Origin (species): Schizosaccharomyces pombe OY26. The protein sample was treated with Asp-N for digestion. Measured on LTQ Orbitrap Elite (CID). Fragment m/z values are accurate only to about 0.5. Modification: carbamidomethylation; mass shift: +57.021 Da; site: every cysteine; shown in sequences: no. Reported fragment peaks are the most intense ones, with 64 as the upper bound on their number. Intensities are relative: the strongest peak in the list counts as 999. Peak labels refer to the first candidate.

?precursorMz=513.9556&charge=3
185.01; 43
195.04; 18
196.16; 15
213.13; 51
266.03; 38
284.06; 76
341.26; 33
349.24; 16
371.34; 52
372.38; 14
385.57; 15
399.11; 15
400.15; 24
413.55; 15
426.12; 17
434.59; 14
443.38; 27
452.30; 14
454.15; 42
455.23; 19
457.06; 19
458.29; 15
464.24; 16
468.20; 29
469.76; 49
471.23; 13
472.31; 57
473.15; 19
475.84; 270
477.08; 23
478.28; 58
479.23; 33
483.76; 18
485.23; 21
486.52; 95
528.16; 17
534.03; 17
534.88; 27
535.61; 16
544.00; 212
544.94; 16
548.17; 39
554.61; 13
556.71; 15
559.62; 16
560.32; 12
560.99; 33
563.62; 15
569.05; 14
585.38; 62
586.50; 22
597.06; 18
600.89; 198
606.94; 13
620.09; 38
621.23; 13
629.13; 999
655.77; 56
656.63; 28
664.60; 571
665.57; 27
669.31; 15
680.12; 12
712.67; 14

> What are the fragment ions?
629.13 y11^2+ | 664.60 y12^2+ | 475.84 y13^3+ | 544.00 y9^2+ | 486.52 y8^2+ | 284.06 b3 | 585.38 y5 | 472.31 y4 | 213.13 b2 | 454.15 b5 | 266.03 b3-H2O | 586.50 y5 isotope | 473.15 y4 isotope

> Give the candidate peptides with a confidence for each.
DPAGLDRTELLRLA (0.99)

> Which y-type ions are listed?
y4, y5, y8, y9, y11, y12 and y13.

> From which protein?
Probable NAD-specific glutamate dehydrogenase (gdh2, Q9USN5), residues 808 to 821.